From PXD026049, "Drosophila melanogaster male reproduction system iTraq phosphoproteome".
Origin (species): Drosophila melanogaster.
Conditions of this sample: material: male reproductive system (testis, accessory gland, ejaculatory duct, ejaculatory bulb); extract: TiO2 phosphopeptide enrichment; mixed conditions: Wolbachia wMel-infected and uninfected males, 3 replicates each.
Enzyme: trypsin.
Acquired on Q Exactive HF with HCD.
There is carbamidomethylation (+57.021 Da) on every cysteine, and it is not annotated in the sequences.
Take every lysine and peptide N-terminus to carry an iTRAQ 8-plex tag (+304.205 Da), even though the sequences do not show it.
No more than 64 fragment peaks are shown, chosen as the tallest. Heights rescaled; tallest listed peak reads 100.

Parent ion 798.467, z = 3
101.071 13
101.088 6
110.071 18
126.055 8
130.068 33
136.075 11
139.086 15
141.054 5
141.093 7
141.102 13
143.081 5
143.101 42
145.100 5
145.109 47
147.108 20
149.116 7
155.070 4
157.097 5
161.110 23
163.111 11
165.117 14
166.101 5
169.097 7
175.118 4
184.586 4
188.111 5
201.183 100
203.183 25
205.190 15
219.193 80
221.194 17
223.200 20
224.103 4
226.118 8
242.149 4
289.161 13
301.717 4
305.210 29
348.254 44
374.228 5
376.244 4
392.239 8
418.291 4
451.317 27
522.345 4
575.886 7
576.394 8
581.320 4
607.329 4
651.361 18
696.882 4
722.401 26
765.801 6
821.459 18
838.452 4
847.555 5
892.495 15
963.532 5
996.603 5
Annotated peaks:
- y1, 451.32
- y5(2+), 575.89
- b1, 392.24
- b4, 651.36
- b5, 722.40
- b6, 821.46
- b7, 892.50
- b8, 963.53
- parent-H3PO4(3+), 765.80
- cleaved tag, 305.21
Ranking:
* SSTAAVAAIS[Phospho]PGIKK [90%]
Mods: phosphorylation on S10 | Elemental formula: C82[13C]21H182N26[15N]3O32P | Theoretical neutral mass: 2392.3859 Da | Intensity explained: 18% | Backbone bonds with an ion: 8 of 14 | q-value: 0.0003 | Species: Drosophila melanogaster | Precursor neutral mass: 2392.379 Da